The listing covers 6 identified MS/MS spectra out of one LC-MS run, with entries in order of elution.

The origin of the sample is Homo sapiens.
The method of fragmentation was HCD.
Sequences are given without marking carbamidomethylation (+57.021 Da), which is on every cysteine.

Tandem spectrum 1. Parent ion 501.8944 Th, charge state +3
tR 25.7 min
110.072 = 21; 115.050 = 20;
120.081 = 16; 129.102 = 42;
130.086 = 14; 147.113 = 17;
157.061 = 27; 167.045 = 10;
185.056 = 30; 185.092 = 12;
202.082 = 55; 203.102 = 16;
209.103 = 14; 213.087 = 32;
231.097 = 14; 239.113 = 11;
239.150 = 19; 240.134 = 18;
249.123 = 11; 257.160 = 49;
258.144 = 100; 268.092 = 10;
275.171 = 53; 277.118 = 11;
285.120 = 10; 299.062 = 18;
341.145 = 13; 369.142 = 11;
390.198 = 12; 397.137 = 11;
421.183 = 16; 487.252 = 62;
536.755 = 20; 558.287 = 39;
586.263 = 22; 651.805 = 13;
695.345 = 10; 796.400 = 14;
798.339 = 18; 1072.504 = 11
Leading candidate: SNTEFETHAPDQK
Reliability: 99%
Not ruled out: n/a
Assigned peaks:
110.072 = 21 imm H; 115.050 = 20 n/a;
120.081 = 16 imm F; 129.102 = 42 y(1)-H2O;
130.086 = 14 y(1)-NH3; 147.113 = 17 y(1);
157.061 = 27 n/a; 167.045 = 10 n/a;
185.056 = 30 b(2)-NH3; 185.092 = 12 internal PD-CO;
202.082 = 55 b(2); 203.102 = 16 internal TE-CO;
209.103 = 14 internal HA; 213.087 = 32 internal PD;
231.097 = 14 internal TE; 239.113 = 11 internal TH;
239.150 = 19 n/a; 240.134 = 18 n/a;
249.123 = 11 internal EF-CO; 257.160 = 49 y(2)-H2O;
258.144 = 100 y(2)-NH3; 268.092 = 10 n/a;
275.171 = 53 y(2); 277.118 = 11 internal EF;
285.120 = 10 b(3)-H2O; 299.062 = 18 n/a;
341.145 = 13 internal PDQ; 369.142 = 11 n/a;
390.198 = 12 y(3); 397.137 = 11 n/a;
421.183 = 16 internal HAPD; 487.252 = 62 y(4);
536.755 = 20 y(9)^2; 558.287 = 39 y(5);
586.263 = 22 n/a; 651.805 = 13 y(11)^2;
695.345 = 10 y(6); 796.400 = 14 y(7);
798.339 = 18 n/a; 1072.504 = 11 y(9)

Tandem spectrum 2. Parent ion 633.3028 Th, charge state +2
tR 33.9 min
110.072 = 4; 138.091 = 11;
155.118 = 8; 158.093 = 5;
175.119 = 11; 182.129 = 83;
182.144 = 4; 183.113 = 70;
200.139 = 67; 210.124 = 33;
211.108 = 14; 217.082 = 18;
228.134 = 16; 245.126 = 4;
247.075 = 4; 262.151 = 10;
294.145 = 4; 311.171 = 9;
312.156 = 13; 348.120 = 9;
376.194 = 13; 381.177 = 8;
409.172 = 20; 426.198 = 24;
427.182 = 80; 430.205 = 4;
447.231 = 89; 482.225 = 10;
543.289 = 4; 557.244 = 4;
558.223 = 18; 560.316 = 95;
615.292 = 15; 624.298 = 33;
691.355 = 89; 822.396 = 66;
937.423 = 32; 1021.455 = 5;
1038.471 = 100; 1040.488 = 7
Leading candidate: QVTDMMIANSR
Reliability: 99%
Not ruled out: n/a
Assigned peaks:
110.072 = 4 n/a; 138.091 = 11 n/a;
155.118 = 8 n/a; 158.093 = 5 y(1)-NH3;
175.119 = 11 y(1); 182.129 = 83 n/a;
182.144 = 4 n/a; 183.113 = 70 n/a;
200.139 = 67 a(2); 210.124 = 33 b(2)-H2O;
211.108 = 14 b(2)-NH3; 217.082 = 18 internal TD;
228.134 = 16 b(2); 245.126 = 4 y(2)-NH3;
247.075 = 4 internal DM; 262.151 = 10 y(2);
294.145 = 4 n/a; 311.171 = 9 b(3)-H2O;
312.156 = 13 b(3)-NH3; 348.120 = 9 internal TDM;
376.194 = 13 y(3); 381.177 = 8 n/a;
409.172 = 20 n/a; 426.198 = 24 b(4)-H2O;
427.182 = 80 b(4)-NH3; 430.205 = 4 y(4)-NH3;
447.231 = 89 y(4); 482.225 = 10 n/a;
543.289 = 4 y(5)-NH3; 557.244 = 4 b(5)-H2O;
558.223 = 18 b(5)-NH3; 560.316 = 95 y(5);
615.292 = 15 n/a; 624.298 = 33 precursor-H2O^2;
691.355 = 89 y(6); 822.396 = 66 y(7);
937.423 = 32 y(8); 1021.455 = 5 n/a;
1038.471 = 100 y(9); 1040.488 = 7 n/a

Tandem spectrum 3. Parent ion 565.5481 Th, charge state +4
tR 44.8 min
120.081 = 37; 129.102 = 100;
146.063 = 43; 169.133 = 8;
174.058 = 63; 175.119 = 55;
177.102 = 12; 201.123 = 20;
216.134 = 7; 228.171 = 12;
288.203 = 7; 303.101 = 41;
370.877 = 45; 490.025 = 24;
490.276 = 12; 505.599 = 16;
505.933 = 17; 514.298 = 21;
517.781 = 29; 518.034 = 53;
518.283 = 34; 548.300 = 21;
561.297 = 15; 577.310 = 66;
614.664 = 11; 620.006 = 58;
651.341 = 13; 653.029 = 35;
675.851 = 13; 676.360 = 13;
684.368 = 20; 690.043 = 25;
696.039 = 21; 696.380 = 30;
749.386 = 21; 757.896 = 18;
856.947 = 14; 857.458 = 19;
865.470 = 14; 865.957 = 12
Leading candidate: [+42.0106]-MEVKSKFGAEFRRFSLER
Reliability: 99%
Not ruled out: n/a
Assigned peaks:
120.081 = 37 imm F; 129.102 = 100 n/a;
146.063 = 43 a(1); 169.133 = 8 n/a;
174.058 = 63 b(1); 175.119 = 55 y(1);
177.102 = 12 n/a; 201.123 = 20 internal SL;
216.134 = 7 internal KS; 228.171 = 12 internal VK;
288.203 = 7 n/a; 303.101 = 41 b(2);
370.877 = 45 y(8)^3; 490.025 = 24 y(16)^4;
490.276 = 12 y(16)^4 iso1; 505.599 = 16 y(12)^3;
505.933 = 17 y(12)^3 iso1; 514.298 = 21 n/a;
517.781 = 29 n/a; 518.034 = 53 n/a;
518.283 = 34 n/a; 548.300 = 21 y(13)^3;
561.297 = 15 precursor-NH3^4; 577.310 = 66 y(14)^3;
614.664 = 11 n/a; 620.006 = 58 y(15)^3;
651.341 = 13 y(5); 653.029 = 35 y(16)^3;
675.851 = 13 y(11)-NH3^2; 676.360 = 13 n/a;
684.368 = 20 y(11)^2; 690.043 = 25 n/a;
696.039 = 21 y(17)^3; 696.380 = 30 y(17)^3 iso1;
749.386 = 21 y(12)-NH3^2; 757.896 = 18 y(12)^2;
856.947 = 14 y(14)-NH3^2; 857.458 = 19 n/a;
865.470 = 14 y(14)^2; 865.957 = 12 n/a

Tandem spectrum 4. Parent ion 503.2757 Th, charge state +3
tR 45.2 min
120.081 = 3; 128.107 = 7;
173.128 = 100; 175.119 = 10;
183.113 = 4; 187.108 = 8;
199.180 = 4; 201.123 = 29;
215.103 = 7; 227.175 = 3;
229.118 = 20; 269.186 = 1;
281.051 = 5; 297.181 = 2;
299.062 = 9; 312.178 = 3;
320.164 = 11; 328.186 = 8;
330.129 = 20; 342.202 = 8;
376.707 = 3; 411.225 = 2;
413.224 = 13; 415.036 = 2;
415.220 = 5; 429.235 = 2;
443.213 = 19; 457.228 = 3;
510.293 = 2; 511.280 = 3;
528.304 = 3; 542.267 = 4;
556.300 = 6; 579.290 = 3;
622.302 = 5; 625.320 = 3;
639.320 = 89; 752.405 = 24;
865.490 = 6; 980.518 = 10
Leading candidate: SIIDVDILPETHR
Reliability: 99%
Not ruled out: n/a
Assigned peaks:
120.081 = 3 n/a; 128.107 = 7 n/a;
173.128 = 100 a(2); 175.119 = 10 y(1);
183.113 = 4 b(2)-H2O; 187.108 = 8 internal DV-CO;
199.180 = 4 internal II-CO; 201.123 = 29 b(2);
215.103 = 7 internal DV; 227.175 = 3 internal II;
229.118 = 20 internal ID; 269.186 = 1 n/a;
281.051 = 5 n/a; 297.181 = 2 n/a;
299.062 = 9 n/a; 312.178 = 3 y(2);
320.164 = 11 y(5)^2; 328.186 = 8 internal IDV;
330.129 = 20 internal DVD; 342.202 = 8 internal IID;
376.707 = 3 y(6)^2; 411.225 = 2 b(4)-H2O;
413.224 = 13 y(3); 415.036 = 2 n/a;
415.220 = 5 n/a; 429.235 = 2 b(4);
443.213 = 19 internal IDVD; 457.228 = 3 n/a;
510.293 = 2 b(5)-H2O; 511.280 = 3 n/a;
528.304 = 3 b(5); 542.267 = 4 y(4);
556.300 = 6 n/a; 579.290 = 3 n/a;
622.302 = 5 n/a; 625.320 = 3 b(6)-H2O;
639.320 = 89 y(5); 752.405 = 24 y(6);
865.490 = 6 y(7); 980.518 = 10 y(8)

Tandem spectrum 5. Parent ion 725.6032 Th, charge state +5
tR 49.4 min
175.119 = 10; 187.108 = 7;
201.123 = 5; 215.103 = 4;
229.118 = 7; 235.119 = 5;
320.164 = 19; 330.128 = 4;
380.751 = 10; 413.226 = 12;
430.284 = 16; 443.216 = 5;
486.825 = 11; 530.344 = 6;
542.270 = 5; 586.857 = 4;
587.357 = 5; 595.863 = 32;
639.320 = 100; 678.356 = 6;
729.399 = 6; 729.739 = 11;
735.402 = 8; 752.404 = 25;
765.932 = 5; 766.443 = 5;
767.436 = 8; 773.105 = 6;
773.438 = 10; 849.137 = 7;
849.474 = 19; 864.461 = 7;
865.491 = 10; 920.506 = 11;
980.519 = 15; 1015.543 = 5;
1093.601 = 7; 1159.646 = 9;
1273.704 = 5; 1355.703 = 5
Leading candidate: RKKPHIVISMPQDFRPVSSIIDVDILPETHR
Reliability: 99%
Not ruled out: n/a
Assigned peaks:
175.119 = 10 y(1); 187.108 = 7 internal VS;
201.123 = 5 internal IS; 215.103 = 4 internal DV;
229.118 = 7 internal ID; 235.119 = 5 internal PH;
320.164 = 19 y(5)^2; 330.128 = 4 internal DVD;
380.751 = 10 b(6)^2; 413.226 = 12 y(3);
430.284 = 16 b(7)^2; 443.216 = 5 internal IDVD;
486.825 = 11 b(8)^2; 530.344 = 6 b(9)^2;
542.270 = 5 y(4); 586.857 = 4 b(10)-H2O^2;
587.357 = 5 b(10)-H2O^2 iso1; 595.863 = 32 b(10)^2;
639.320 = 100 y(5); 678.356 = 6 n/a;
729.399 = 6 n/a; 729.739 = 11 n/a;
735.402 = 8 b(19)^3; 752.404 = 25 y(6);
765.932 = 5 b(13)^2; 766.443 = 5 n/a;
767.436 = 8 n/a; 773.105 = 6 b(20)^3;
773.438 = 10 b(20)^3 iso1; 849.137 = 7 b(22)^3;
849.474 = 19 b(22)^3 iso1; 864.461 = 7 n/a;
865.491 = 10 y(7); 920.506 = 11 b(24)^3;
980.519 = 15 y(8); 1015.543 = 5 n/a;
1093.601 = 7 b(19)-H2O^2; 1159.646 = 9 n/a;
1273.704 = 5 n/a; 1355.703 = 5 n/a

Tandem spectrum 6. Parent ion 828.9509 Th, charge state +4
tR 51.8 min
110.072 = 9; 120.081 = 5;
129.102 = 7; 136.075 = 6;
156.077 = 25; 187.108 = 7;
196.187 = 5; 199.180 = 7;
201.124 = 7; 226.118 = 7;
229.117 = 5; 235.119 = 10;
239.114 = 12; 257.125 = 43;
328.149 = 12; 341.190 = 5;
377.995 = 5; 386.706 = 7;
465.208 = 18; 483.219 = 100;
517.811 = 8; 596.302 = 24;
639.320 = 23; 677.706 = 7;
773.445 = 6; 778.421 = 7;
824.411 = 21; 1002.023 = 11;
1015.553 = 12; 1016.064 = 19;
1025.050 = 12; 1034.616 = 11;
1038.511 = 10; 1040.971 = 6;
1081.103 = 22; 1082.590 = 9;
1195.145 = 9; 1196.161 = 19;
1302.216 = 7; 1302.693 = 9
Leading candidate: KKPHIVISMPQDFRPVSSIIDVDILPETH selected as M+1
Reliability: 90%
Not ruled out: n/a
Assigned peaks:
110.072 = 9 imm H; 120.081 = 5 imm F;
129.102 = 7 b(2)^2; 136.075 = 6 n/a;
156.077 = 25 y(1); 187.108 = 7 internal VS;
196.187 = 5 n/a; 199.180 = 7 n/a;
201.124 = 7 internal IS; 226.118 = 7 internal PQ;
229.117 = 5 internal ID; 235.119 = 10 internal PH;
239.114 = 12 y(2)-H2O; 257.125 = 43 y(2);
328.149 = 12 internal PET; 341.190 = 5 n/a;
377.995 = 5 n/a; 386.706 = 7 n/a;
465.208 = 18 y(4)-H2O; 483.219 = 100 y(4);
517.811 = 8 b(9)^2; 596.302 = 24 y(5);
639.320 = 23 n/a; 677.706 = 7 n/a;
773.445 = 6 n/a; 778.421 = 7 n/a;
824.411 = 21 y(7); 1002.023 = 11 n/a;
1015.553 = 12 b(18)-H2O^2; 1016.064 = 19 n/a;
1025.050 = 12 n/a; 1034.616 = 11 b(9);
1038.511 = 10 y(9); 1040.971 = 6 n/a;
1081.103 = 22 b(19)^2; 1082.590 = 9 n/a;
1195.145 = 9 b(21)^2; 1196.161 = 19 n/a;
1302.216 = 7 b(23)^2; 1302.693 = 9 n/a